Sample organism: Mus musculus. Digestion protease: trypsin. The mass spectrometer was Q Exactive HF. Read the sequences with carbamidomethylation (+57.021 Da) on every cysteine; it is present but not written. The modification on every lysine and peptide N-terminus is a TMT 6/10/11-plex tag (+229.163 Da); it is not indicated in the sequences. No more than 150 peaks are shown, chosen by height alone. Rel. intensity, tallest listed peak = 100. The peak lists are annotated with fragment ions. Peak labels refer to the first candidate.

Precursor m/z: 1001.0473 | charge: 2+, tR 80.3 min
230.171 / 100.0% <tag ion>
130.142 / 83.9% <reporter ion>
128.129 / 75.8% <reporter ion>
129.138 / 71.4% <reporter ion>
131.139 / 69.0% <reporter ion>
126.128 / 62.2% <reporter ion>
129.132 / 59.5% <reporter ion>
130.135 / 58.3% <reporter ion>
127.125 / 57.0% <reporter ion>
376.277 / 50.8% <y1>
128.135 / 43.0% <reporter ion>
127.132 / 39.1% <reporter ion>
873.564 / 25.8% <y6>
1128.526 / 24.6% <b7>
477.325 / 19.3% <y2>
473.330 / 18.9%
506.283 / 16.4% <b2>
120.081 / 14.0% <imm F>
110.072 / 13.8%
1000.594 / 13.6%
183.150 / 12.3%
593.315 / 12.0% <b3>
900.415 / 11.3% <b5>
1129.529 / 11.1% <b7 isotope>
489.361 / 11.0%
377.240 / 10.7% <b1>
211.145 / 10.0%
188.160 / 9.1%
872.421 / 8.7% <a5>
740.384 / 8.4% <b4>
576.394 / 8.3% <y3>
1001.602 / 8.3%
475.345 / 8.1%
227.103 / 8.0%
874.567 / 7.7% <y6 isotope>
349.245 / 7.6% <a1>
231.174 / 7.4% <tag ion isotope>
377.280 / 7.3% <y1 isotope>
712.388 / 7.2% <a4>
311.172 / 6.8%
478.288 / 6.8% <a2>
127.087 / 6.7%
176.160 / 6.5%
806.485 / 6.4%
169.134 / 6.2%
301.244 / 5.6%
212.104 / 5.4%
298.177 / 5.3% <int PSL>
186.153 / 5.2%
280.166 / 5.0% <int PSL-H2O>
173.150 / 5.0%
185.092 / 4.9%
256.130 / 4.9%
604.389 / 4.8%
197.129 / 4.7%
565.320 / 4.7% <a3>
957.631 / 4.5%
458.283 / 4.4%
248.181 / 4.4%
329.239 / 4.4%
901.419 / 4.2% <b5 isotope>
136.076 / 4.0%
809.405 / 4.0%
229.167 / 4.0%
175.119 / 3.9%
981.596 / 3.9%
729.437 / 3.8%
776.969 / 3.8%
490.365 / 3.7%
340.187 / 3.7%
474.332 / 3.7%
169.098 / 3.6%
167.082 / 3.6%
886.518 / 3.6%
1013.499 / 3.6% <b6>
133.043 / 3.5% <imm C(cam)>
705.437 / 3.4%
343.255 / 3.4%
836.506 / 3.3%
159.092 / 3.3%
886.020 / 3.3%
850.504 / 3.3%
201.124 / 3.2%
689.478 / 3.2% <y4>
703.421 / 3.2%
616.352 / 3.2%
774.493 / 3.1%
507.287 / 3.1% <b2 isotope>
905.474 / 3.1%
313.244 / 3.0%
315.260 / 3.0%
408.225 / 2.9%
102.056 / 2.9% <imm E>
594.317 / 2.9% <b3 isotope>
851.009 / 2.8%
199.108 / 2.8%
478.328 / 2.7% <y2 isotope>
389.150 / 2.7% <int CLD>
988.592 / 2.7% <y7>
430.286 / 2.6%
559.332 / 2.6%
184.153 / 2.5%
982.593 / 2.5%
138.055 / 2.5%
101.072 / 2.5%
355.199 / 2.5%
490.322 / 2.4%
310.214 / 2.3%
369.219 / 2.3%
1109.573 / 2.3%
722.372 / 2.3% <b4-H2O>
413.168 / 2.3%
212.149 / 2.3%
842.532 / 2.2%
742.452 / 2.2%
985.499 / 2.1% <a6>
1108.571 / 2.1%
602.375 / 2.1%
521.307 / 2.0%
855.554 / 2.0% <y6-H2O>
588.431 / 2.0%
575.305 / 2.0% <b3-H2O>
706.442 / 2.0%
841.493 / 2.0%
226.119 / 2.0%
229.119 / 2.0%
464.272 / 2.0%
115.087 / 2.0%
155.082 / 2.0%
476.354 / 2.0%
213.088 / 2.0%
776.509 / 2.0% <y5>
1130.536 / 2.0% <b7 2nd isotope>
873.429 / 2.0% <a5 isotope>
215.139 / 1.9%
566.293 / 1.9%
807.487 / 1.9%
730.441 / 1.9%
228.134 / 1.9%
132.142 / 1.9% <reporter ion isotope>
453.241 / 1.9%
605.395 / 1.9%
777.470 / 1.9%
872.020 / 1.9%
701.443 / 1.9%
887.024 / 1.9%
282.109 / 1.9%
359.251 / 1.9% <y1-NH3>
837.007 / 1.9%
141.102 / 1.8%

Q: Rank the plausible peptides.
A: FESFCLDPSLVTK - 0.99

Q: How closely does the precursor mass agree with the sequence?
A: Referenced to the computed m/z of 1001.0420, the error is +5.3 ppm.

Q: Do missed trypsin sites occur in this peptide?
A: Count: 0.